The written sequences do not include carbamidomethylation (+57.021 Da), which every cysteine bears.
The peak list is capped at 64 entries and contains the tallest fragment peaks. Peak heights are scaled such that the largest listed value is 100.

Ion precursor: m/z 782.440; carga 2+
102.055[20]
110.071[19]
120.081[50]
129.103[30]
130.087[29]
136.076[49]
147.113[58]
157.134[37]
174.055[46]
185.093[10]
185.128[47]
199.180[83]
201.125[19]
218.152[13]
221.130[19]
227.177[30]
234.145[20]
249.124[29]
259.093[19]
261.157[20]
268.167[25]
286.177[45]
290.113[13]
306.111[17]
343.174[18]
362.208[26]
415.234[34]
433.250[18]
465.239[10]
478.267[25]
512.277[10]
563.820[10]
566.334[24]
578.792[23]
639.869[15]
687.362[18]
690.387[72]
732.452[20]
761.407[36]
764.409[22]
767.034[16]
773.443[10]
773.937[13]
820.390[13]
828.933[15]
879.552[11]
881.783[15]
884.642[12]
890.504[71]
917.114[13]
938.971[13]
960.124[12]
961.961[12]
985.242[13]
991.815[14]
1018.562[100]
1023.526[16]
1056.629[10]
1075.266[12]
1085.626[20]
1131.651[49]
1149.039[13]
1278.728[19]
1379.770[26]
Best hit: AITFLQSATRLTGGK
Estimated confidence: probable, 90%
Modified residues: none; Elemental formula: C69H118N20O21; Calculated monoisotopic mass: 1562.8780 Da; Share of listed intensity explained: 55%; Cleavages seen: 9 of 14
Identified fragments:
mz,ion
1018.56,y10
690.39,y13 2+
890.50,y9
147.11,y1
120.08,imm(F)
1131.65,y11
185.13,b2
286.18,b3
157.13,a2
761.41,b7
415.23,b4-H2O
129.10,y1-H2O
130.09,y1-NH3
249.12,internal-TF
1379.77,y13
362.21,y4
268.17,b3-H2O
566.33,y11 2+
261.16,y3
221.13,internal-TF-CO
1278.73,y12
433.25,b4
639.87,y12 2+
773.94,precursor-NH3 2+
773.44,precursor-H2O 2+

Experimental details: This sample is of Homo sapiens origin. The protease here was trypsin. Fragment ions were generated by HCD.